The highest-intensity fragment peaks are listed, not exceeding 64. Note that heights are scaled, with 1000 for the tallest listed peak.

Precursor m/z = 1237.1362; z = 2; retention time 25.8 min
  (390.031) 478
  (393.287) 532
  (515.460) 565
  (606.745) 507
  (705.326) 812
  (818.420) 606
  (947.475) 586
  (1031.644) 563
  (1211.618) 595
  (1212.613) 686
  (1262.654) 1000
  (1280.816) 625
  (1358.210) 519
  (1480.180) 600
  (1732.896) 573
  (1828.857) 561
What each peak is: 1262.654: y11, 705.326: b6, 818.420: b7, 1211.618: b10, 947.475: y8-H2O, 1212.613: b10+i
Proposed sequence: [Delta:H(2)C(2)]-IQNAHDLQHKPSIKFEEEGVK (outside chance)
Precursor neutral mass: 2472.258 Da

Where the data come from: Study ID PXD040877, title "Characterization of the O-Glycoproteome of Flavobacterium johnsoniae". Source organism: Flavobacterium johnsoniae UW101. Recorded for this sample: strain: UW101; material: soluble fraction; extract: SDS-PAGE gel bands, trypsin digest. The digesting enzyme was trypsin. These spectra were measured on Orbitrap Fusion Lumos.